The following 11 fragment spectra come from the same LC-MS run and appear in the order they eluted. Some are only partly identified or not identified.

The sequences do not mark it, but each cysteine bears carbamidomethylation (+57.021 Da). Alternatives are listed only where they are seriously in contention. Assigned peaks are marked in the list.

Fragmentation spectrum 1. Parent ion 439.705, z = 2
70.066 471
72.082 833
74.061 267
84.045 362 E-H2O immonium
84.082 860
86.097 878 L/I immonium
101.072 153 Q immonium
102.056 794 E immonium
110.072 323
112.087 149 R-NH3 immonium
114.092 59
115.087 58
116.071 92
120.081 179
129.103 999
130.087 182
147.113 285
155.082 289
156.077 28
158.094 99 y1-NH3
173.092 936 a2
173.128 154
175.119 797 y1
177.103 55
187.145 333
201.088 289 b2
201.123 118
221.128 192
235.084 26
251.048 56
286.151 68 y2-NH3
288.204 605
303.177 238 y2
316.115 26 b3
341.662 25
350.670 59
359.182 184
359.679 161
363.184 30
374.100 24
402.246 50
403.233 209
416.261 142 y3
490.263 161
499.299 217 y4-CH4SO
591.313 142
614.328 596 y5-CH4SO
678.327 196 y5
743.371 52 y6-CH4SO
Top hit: AEDM[+15.9949]IQR
P(correct): 80%

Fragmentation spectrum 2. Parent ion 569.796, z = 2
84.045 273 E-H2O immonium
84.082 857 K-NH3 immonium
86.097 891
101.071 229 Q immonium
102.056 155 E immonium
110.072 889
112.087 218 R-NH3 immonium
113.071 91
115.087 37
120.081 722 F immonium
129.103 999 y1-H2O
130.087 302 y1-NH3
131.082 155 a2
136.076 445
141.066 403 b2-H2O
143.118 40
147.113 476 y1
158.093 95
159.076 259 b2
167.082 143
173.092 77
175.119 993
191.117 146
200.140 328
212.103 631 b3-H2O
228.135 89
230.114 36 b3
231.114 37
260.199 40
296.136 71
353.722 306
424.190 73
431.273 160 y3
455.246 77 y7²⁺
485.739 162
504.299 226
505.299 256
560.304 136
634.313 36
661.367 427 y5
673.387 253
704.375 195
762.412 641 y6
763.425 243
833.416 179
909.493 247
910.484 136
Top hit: GTAFTTEQRK
P(correct): 95%

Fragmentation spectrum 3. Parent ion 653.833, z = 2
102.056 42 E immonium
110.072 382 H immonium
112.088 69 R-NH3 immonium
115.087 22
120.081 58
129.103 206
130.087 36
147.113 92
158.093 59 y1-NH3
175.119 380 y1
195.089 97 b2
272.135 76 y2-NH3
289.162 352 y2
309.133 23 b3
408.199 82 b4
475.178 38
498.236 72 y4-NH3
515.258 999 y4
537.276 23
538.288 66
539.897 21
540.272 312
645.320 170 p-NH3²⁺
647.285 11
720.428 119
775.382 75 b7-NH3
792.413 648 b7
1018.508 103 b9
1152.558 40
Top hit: HGNVIRDPENR
P(correct): 90%

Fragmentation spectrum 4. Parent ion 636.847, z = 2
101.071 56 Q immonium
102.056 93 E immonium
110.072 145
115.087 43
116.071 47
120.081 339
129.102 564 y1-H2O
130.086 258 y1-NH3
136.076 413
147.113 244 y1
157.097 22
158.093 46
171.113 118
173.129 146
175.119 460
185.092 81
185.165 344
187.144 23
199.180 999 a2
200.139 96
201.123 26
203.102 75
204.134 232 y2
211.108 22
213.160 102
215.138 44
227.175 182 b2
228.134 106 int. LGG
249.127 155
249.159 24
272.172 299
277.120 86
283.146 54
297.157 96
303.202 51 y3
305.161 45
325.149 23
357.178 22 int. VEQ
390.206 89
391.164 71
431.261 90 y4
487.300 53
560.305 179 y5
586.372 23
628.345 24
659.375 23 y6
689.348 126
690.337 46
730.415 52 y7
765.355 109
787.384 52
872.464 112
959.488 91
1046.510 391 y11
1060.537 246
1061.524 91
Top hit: LLGGSDAVEQVGK
P(correct): 95%

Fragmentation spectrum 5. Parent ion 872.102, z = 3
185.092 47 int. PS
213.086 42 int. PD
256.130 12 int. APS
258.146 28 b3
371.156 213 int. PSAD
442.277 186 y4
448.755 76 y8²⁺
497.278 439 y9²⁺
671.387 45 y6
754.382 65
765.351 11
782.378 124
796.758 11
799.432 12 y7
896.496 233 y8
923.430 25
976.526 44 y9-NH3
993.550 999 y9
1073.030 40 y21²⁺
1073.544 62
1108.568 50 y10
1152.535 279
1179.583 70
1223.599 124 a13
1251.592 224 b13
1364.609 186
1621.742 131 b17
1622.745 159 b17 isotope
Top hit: SAVPDPARAEEGAPSADPPQTQPGIR
P(correct): 90%

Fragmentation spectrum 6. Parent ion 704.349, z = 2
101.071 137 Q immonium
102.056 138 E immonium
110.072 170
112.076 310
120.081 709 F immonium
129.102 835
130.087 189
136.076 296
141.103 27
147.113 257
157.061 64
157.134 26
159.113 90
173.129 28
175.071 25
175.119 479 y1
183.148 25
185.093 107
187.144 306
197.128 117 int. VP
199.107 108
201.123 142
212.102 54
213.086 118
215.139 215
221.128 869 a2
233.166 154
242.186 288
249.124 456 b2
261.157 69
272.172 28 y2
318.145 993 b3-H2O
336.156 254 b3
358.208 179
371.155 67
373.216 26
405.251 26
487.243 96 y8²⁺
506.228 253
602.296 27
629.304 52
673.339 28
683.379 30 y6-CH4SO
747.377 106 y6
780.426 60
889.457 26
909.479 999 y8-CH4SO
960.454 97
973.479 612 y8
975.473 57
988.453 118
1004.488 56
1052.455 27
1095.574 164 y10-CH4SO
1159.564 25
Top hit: TFSVPESQM[+15.9949]LPR
P(correct): 60%

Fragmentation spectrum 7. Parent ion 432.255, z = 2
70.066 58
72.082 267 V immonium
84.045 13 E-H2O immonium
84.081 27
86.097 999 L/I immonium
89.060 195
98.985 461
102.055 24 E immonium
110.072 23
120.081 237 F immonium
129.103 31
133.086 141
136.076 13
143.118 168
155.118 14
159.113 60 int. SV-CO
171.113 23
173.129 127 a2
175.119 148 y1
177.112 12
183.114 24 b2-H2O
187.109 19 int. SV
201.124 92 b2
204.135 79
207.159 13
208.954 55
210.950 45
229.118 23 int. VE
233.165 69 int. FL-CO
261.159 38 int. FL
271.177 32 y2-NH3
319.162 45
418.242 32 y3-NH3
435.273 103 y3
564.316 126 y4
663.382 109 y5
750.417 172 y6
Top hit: LSVEFLR
P(correct): 85%

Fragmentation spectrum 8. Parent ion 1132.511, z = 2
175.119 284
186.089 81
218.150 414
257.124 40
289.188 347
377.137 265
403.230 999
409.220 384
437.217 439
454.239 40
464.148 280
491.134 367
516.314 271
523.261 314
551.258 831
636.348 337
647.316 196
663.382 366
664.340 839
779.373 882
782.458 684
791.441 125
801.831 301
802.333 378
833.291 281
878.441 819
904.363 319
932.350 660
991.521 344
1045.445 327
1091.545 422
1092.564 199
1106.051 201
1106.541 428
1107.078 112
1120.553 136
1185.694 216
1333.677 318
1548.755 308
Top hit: unassigned

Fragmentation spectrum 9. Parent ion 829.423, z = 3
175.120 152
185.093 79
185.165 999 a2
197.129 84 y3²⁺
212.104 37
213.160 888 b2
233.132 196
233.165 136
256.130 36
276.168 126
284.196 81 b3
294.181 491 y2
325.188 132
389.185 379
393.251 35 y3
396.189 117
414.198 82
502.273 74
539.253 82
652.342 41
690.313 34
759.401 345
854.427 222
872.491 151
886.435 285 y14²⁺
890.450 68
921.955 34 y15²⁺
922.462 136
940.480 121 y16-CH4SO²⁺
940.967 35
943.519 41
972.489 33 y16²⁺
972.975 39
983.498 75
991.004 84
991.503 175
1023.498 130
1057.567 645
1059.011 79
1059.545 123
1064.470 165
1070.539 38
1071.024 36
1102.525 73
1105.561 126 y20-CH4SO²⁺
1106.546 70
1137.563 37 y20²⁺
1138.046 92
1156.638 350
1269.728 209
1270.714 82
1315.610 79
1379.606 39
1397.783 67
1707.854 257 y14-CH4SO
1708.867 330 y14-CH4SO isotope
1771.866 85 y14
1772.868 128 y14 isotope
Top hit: VLASATTAPVSEERLEYM[+15.9949]EVFK
P(correct): 90%

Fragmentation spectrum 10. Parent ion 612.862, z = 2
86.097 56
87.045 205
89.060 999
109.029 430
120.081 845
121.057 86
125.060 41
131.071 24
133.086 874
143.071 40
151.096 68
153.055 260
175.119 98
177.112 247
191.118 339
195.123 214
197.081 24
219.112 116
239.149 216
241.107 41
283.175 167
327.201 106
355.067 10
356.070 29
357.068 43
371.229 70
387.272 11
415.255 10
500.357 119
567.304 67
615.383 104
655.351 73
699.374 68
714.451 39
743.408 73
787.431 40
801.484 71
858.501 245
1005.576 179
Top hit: not identified

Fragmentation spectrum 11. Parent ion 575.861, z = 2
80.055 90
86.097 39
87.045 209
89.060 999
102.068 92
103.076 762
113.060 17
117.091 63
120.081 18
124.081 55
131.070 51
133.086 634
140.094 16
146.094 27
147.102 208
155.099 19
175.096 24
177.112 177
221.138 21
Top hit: unassigned

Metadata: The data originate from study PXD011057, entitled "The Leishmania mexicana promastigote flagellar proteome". Biological source: Leishmania mexicana MHOM/GT/2001/U1103. Sample details: run type: fraction series; time: promastigote stage; material: deflagellated cell bodies; extract: detergent-soluble (1% octylglucoside supernatant); fraction: gel slice 3. Protease used: trypsin. Measured on Q Exactive.